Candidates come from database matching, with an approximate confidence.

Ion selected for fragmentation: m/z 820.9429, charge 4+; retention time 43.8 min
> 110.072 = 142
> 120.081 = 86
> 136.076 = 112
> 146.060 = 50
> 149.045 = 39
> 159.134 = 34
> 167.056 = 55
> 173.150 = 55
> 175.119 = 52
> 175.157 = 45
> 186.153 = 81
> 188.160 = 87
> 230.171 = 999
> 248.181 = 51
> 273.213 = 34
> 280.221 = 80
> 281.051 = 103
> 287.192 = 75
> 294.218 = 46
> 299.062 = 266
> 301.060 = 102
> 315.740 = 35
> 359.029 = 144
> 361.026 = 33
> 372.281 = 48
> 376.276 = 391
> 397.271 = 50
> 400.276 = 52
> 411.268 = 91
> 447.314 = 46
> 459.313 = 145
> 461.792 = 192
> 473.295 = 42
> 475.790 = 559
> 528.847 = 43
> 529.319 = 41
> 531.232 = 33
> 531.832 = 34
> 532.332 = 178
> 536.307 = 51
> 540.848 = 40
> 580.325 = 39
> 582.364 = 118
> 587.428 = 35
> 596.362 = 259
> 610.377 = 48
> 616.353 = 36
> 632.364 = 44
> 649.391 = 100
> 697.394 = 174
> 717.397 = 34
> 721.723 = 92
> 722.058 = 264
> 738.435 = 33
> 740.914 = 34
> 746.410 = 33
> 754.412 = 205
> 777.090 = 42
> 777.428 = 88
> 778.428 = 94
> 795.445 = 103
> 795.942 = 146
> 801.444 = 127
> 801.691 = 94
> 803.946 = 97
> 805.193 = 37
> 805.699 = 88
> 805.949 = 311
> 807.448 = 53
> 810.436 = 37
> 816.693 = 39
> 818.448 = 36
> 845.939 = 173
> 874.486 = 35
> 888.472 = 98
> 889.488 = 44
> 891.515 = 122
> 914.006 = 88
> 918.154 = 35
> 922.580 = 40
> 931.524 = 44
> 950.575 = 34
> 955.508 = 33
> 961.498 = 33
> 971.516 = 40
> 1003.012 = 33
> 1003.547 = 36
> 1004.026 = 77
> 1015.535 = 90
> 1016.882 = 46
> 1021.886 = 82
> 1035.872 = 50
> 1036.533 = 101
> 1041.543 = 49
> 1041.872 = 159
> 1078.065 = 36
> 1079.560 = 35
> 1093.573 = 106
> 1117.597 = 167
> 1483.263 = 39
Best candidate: [TMT6plex]-K[TMT6plex]AYELQSDNVYK[TMT6plex]SDLEWM[Oxidation]K[TMT6plex] with an M+1 precursor [moderate] / [TMT6plex]-K[TMT6plex]AYELQSDNVYK[TMT6plex]SDLEW[Oxidation]MK[TMT6plex] with an M+1 precursor [very low]
Same sequence; the site is what is uncertain.
Source protein: Nebulin (Neb, A0A571BF58)
Taxon: Mus musculus
Peak assignments (top candidate):
136.076 → immonium Y
230.171 → intact tag
294.218 → b1^2
376.276 → y1
411.268 → b3^2
459.313 → y2-CH4SO
475.790 → b4^2
532.332 → b5^2
587.428 → b1
596.362 → b6^2
697.394 → b8^2
754.412 → b9^2
777.090 → b14^3
777.428 → b14^3 iso1
803.946 → b10^2
922.580 → a4
950.575 → b4
1036.533 → y13-NH3^2

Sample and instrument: The analysed material came from Mus musculus. Experimental condition: strain: C57BL/6 background; material: tibialis anterior muscle; health: mixed: healthy and Duchenne muscular dystrophy models; time: 16 weeks of age; multiplexed genotypes: wild type, mdx, mdx52 (3 mice each); fraction: IEF fraction 72. Protease used: trypsin. MS instrument: Q Exactive | fragmentation: HCD.